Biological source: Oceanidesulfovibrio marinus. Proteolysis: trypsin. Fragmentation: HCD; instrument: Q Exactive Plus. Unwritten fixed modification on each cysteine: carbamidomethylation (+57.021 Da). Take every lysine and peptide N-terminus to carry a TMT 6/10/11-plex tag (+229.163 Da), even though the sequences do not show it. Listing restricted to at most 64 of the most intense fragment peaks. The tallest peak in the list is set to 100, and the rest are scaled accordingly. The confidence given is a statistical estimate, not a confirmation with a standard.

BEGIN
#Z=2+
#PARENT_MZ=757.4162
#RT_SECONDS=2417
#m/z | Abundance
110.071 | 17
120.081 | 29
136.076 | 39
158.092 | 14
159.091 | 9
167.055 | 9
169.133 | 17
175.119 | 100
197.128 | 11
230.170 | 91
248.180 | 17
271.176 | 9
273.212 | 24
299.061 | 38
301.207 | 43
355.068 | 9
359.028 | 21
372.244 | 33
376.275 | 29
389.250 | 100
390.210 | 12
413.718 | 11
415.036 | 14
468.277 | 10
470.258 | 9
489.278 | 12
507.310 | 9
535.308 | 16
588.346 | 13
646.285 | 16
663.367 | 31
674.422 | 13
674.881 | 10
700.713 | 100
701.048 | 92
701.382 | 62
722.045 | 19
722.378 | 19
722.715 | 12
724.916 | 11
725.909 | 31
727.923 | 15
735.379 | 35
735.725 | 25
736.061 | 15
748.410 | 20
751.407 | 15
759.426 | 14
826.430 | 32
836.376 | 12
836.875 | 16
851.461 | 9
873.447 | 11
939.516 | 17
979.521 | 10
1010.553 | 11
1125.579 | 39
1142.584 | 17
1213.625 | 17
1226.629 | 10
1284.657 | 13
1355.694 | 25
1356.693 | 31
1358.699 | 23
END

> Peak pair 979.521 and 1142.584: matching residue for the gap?
The spacing of 163.063 matches tyrosine (Y), whose residue mass is 163.063.

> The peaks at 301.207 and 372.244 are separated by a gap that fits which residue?
The spacing comes out at 71.037. That corresponds to alanine (A), residue mass 71.037.

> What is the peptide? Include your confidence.
1) AAYQYLADTIR (prob. 0.99)

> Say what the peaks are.
136.076: imm(Y); 158.092: y1-NH3; 175.119: y1; 230.170: whole tag; 271.176: y2-NH3; 273.212: a1; 301.207: b1; 372.244: b2; 389.250: y3; 507.310: a3; 535.308: b3; 663.367: b4; 748.410: precursor-H2O^2; 826.430: b5; 851.461: y7; 939.516: b6; 979.521: y8; 1010.553: b7; 1125.579: b8; 1142.584: y9; 1213.625: y10; 1226.629: b9

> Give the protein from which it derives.
Demethylmenaquinone methyltransferase (menG, A0A6M4XEQ6), residues 176 to 186.